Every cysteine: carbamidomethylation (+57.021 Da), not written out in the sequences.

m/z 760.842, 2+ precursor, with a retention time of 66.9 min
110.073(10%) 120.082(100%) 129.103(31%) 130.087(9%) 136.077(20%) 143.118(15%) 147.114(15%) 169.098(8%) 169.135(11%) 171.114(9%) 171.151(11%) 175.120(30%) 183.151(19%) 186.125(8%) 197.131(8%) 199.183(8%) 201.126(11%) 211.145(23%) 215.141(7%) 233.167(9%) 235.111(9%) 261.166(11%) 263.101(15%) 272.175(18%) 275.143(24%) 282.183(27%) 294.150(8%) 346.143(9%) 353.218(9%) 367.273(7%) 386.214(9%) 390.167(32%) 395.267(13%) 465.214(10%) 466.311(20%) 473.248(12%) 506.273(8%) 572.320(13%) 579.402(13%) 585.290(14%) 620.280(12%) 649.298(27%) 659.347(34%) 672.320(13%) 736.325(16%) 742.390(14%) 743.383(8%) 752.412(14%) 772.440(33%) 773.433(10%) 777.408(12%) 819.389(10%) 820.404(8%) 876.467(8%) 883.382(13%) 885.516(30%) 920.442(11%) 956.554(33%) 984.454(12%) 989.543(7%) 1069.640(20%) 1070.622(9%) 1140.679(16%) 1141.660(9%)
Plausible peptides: {"[+27.9949]-VFDFTFSPEEM[+15.9949]K": "85%"}
PTMs: formylation on the N-terminus and oxidation on M11 | Chemical formula: C70H97N13O23S | Monoisotopic mass: 1519.6541 Da | Matched intensity: 32% | Cleavages seen: 8 of 11 | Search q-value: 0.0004 | Protein: Aldo-keto reductase family 1 member A1 (AKR1A1, P14550) | Protein's organism: Homo sapiens | Order not fixed by the main ion series: V1-F2, P8-E10
Fragment matches: 147.114 y1, 294.150 y2, 649.298 y5, 736.325 y6, 883.382 y7, 984.454 y8, 275.143 b2, 390.167 b3, 129.103 y1-H2O, 130.087 y1-NH3, 585.290 y5-CH4SO, 920.442 y8-CH4SO, 620.280 b5-H2O, 120.082 immonium F

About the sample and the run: Sample species: Homo sapiens. The sample: material: kidney biopsy, formalin-fixed paraffin-embedded; clinical group: focal segmental glomerulosclerosis (children). Digestion enzyme: trypsin. Peptides were fragmented with HCD and the spectra were recorded on Q Exactive HF.